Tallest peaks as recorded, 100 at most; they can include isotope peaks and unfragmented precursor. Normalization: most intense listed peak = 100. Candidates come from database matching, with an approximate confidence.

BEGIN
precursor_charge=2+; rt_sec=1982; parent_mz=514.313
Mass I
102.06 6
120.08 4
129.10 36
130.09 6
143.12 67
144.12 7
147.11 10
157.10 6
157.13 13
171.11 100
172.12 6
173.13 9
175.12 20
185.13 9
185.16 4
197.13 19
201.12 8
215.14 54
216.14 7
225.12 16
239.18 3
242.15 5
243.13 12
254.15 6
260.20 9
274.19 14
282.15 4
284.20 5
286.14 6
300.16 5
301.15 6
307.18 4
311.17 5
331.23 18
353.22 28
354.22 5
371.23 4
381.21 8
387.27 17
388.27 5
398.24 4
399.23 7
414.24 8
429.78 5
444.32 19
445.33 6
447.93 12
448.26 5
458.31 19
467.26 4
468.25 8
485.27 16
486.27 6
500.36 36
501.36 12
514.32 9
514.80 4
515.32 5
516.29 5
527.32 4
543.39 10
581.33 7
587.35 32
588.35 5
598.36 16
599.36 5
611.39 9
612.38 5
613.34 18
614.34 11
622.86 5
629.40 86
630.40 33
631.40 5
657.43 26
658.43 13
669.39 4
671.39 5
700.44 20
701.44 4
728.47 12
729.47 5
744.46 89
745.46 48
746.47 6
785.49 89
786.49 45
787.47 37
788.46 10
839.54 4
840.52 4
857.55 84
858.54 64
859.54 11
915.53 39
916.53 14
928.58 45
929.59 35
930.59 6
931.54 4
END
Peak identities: [(102.06, "a1"), (175.12, "y1"), (215.14, "a2"), (216.14, "a2 13C"), (225.12, "b2-H2O"), (243.13, "b2"), (274.19, "y2"), (282.15, "b3-H2O"), (286.14, "int GVE"), (300.16, "b3"), (371.23, "a4"), (381.21, "b4-H2O"), (387.27, "y3"), (388.27, "y3 13C"), (399.23, "b4"), (500.36, "y4"), (501.36, "y4 13C"), (611.39, "y5-H2O"), (612.38, "y5-NH3"), (629.40, "y5"), (630.40, "y5 13C"), (631.40, "y5 13C2"), (728.47, "y6"), (785.49, "y7"), (786.49, "y7 13C")]
Top hit: ELGVELIVR
Chance of being right: 99%
Alternative assignments: none
Molecular formula: C46H82N12O14
Theoretical neutral mass: 1026.6073 Da
Bond coverage: 7 of 8
Taxon: Cellulophaga lytica
Neutral mass: 1026.611 Da
Stretches of unproven order: E1-L2

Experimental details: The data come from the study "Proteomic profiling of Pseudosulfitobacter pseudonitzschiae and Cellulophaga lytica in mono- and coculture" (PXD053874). The study covers Cellulophaga lytica and Pseudosulfitobacter pseudonitzschiae. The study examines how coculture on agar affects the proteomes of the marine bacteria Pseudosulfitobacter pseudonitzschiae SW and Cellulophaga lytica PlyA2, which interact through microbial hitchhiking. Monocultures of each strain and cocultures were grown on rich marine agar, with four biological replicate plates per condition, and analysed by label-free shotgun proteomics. Recorded for this sample: material: cells from agar colonies; medium: RMAR agar (1.2% agar). Protease for the digest: trypsin. The peptide ions were fragmented by HCD; the mass spectrometer was Orbitrap Exploris 480.